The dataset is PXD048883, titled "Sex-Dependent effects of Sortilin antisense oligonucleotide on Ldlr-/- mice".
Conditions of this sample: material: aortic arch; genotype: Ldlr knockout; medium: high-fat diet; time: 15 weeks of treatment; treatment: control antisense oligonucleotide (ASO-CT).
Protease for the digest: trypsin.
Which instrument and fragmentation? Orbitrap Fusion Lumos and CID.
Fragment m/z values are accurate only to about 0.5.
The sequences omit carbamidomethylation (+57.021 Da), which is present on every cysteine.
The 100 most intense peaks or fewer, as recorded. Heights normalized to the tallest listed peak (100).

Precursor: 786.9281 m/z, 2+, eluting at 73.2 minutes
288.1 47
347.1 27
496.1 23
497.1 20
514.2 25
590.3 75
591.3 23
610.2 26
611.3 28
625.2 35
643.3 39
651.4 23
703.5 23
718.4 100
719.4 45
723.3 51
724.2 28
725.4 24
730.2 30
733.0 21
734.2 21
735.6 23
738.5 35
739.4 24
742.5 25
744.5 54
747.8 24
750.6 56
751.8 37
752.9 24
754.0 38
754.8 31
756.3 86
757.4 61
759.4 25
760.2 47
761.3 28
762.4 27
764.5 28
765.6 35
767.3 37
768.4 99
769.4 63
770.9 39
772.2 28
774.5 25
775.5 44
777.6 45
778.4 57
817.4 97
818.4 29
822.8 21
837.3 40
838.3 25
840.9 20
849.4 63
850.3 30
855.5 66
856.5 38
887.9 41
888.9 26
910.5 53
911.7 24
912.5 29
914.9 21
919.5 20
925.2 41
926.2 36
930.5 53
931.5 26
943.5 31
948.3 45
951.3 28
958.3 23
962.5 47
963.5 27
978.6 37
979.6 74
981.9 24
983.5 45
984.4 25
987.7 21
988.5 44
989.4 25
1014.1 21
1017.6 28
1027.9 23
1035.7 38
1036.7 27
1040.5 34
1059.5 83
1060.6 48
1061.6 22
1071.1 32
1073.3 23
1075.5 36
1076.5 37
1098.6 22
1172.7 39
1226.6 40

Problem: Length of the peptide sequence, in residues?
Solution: The peptide is 14 residues long.

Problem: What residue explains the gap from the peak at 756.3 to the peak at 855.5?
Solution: The match is valine (V): gap 99.2, residue mass 99.1.

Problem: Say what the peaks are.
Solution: 347.1 -> y3+ +SLK, 590.3 -> y5+ +DQ, 718.4 -> y6+ +Q, 817.4 -> y7+ +V, 930.5 -> y8+ +L, 1059.5 -> y9+ +E, 1172.7 -> y10+ +L, 288.1 -> b3+ +SEA, 514.2 -> b5+ +LL, 643.3 -> b6+ +E, 756.3 -> b7+ +L, 855.5 -> b8+ +V, 983.5 -> b9+ +Q, 1098.6 -> b10+ +D, 1226.6 -> b11+ +Q, 912.5 -> y8-H2O+, 591.3 -> y5+ M+1, 719.4 -> y6+ M+1, 818.4 -> y7+ M+1, 856.5 -> b8+ M+1, 931.5 -> y8+ M+1, 984.4 -> b9+ M+1, 1060.6 -> y9+ M+1

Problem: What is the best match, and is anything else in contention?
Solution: SEALLELVQDQSLK (confidence 99%)

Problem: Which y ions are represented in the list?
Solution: y3, y5, y6, y7, y8, y9 and y10.

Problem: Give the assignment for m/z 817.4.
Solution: The signal at m/z 817.4 corresponds to y7+, namely the last 7 residues (VQDQSLK), charge 1+.

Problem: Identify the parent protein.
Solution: Nesprin-1 (Syne1, Q6ZWR6), residues 3878 to 3891.